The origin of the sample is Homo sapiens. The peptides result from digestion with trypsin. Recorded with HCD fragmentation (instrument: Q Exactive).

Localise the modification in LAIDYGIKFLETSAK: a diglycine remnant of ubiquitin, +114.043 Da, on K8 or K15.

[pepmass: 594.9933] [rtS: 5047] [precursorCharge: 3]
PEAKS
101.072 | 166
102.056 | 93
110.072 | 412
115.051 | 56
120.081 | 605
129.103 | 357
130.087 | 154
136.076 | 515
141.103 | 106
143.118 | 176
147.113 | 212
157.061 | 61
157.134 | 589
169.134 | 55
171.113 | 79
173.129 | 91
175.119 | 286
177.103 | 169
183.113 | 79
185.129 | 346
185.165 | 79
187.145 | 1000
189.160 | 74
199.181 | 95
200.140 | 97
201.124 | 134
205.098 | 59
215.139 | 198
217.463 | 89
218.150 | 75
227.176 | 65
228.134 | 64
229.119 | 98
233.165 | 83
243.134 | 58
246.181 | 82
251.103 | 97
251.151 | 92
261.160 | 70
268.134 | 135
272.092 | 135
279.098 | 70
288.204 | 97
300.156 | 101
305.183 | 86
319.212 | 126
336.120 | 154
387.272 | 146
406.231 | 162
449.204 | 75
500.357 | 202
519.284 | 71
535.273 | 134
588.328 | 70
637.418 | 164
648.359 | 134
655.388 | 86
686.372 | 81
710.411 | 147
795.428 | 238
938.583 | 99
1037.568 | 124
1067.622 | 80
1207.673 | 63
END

Putting the modification on K8 matches y(1)+ at 147.113, y(4)+ at 406.231 and y(7)+ at 795.428; putting it on K15 does not. K8 bears the modification, and the peptide is LAIDYGIK[GG]FLETSAK.

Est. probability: 0.99
Peak identities: 102.056 (imm E) | 120.081 (imm F) | 129.103 (y(1)-H2O+) | 130.087 (y(1)-NH3+) | 136.076 (imm Y) | 147.113 (y(1)+) | 157.134 (a(2)+) | 185.129 (b(2)+) | 200.140 (y(2)-H2O+) | 201.124 (y(2)-NH3+) | 218.150 (y(2)+) | 300.156 (int(AID)) | 305.183 (y(3)+) | 336.120 (int(DYG)) | 406.231 (y(4)+) | 449.204 (int(IDYG)) | 519.284 (y(8)++) | 535.273 (y(5)+) | 648.359 (y(6)+) | 795.428 (y(7)+) | 1037.568 (y(8)+) | 1207.673 (y(10)+)